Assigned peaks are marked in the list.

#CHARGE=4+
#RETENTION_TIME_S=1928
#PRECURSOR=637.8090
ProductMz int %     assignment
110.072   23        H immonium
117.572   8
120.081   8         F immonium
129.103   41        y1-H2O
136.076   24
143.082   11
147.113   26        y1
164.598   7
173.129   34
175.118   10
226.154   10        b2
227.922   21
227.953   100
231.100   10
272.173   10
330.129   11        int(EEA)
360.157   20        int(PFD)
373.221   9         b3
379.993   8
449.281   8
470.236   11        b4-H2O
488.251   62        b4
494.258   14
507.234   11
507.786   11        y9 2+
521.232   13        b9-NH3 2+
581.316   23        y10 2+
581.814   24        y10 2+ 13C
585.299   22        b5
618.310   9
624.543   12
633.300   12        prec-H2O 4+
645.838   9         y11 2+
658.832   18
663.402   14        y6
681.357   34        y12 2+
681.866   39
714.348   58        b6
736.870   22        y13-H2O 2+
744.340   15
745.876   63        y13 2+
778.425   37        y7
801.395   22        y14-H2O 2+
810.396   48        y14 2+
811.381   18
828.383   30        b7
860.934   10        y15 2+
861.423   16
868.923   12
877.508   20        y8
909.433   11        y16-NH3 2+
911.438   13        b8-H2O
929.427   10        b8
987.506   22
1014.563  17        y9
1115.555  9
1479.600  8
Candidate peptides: {"KPFDPENTEEAEFHVDKSTTVK": 0.99}
Mods: none
Error: -2.4 ppm
Intensity explained: 62%
Backbone bonds with an ion: 16 of 21
From protein: Alpha-1-antitrypsin 1-2 (Serpina1b, P22599)
Stretches of unproven order: K1-P2, K17-V21

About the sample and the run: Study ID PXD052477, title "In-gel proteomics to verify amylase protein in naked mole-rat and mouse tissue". Species listed for the study: Mus musculus and Heterocephalus glaber. Sample conditions: extract: in-gel tryptic digest. Proteins were digested with trypsin. Which instrument and fragmentation? Orbitrap Exploris 480 and HCD.